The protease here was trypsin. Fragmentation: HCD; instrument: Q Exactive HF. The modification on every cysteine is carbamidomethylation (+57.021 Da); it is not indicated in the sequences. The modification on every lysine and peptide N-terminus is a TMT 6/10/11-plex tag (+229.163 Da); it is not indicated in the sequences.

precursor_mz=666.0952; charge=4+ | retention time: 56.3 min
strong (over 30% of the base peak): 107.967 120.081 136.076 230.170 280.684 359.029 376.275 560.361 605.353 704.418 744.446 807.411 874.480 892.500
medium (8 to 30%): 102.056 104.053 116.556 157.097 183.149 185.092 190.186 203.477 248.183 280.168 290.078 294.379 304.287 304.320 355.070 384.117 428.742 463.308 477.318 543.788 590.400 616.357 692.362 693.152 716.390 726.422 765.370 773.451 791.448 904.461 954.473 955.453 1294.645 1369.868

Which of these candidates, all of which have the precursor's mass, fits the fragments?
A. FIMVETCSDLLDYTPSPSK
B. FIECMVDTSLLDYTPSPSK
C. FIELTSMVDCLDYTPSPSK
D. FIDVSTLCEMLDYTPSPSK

D, i.e. FIDVSTLCEMLDYTPSPSK.

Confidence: almost certain, 99%
Peaks accounted for: 102.06 is imm. E; 104.05 is imm. M; 120.08 is imm. F; 136.08 is imm. Y; 157.10 is internal PS-CO; 185.09 is internal PS; 230.17 is tag ion; 280.68 is y3++; 376.28 is y1; 463.31 is y2; 560.36 is y3; 605.35 is b3; 704.42 is b4; 744.45 is y5; 791.45 is b5; 874.48 is b6-H2O; 892.50 is b6; 1294.65 is b9